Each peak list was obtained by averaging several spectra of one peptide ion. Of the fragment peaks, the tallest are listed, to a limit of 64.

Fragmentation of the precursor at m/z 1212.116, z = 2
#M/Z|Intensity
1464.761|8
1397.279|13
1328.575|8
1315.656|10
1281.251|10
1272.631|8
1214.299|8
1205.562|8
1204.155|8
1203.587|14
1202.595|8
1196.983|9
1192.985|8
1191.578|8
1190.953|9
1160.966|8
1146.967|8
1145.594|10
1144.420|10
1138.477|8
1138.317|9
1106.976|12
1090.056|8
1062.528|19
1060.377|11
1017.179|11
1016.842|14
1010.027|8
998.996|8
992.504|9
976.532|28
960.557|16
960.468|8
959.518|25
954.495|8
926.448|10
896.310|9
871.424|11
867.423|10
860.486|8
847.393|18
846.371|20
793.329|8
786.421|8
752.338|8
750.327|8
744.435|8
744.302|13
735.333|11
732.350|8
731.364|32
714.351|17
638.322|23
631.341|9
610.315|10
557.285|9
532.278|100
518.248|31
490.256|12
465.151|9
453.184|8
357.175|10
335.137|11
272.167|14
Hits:
1. FEGAINVDITEFQTNLVPYPR (fairly high, 90%)
Mods: none
Molecular formula: C111H167N27O34
Calculated mass: 2422.2169 Da
Order not shown by the fragments: F1-A4, N6-V7, T10-N15, P18-Y19, P20-R21
Matched peaks: y_2 272.167, y_4 532.278, y_5 631.341, y_6 744.435, y_12 1464.761, y_17^2 1010.027, b_5 518.248, b_7 731.364, b_8 846.371, b_9 959.518, b_7-NH3 714.351, a_5 490.256, prec-NH3^2 1203.587

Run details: Source species: Zea mays. MS/MS fragmentation: CID.